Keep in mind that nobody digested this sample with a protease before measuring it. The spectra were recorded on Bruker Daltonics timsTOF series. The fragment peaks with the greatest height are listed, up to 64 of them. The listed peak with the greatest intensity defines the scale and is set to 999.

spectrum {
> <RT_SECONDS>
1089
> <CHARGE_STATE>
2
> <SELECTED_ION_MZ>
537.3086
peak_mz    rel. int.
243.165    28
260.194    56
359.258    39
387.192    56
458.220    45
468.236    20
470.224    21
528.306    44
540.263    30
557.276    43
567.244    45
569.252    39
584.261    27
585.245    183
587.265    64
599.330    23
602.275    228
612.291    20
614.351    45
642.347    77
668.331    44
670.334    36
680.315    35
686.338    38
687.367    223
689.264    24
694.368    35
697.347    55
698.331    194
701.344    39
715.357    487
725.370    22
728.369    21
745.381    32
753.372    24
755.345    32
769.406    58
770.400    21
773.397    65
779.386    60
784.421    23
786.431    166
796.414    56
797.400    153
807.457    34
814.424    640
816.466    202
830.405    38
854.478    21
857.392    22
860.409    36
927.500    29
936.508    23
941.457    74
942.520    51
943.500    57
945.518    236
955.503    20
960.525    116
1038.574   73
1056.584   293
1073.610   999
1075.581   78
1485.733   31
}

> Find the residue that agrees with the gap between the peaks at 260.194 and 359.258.
A gap of 99.064 fits valine (V), residue mass 99.068.

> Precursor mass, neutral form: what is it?
From (m/z − 1.00728) × 2 we get 1072.603 Da.

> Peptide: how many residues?
The peptide is 9 residues long.

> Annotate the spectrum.
260.194 = y_2 +KL, 359.258 = y_3 +V, 816.466 = y_7, 945.518 = y_8 +E, 602.275 = b_5, 715.357 = b_6 +I, 814.424 = b_7 +V, 942.520 = b_8 +K, 243.165 = y_2-NH3, 927.500 = y_8-H2O, 470.224 = b_4-H2O, 584.261 = b_5-H2O, 585.245 = b_5-NH3, 697.347 = b_6-H2O, 698.331 = b_6-NH3, 796.414 = b_7-H2O, 797.400 = b_7-NH3, 687.367 = a_6, 786.431 = a_7, 528.306 = precursor-H2O^2, 1073.610 = precursor, 458.220 = ETNI internal

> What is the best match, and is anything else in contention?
{"KEETNIVKL": 0.99}

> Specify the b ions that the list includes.
b5, b6, b7 and b8.

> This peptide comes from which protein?
A-kinase anchor protein 9 (AKAP9, Q99996), residues 1423 to 1431.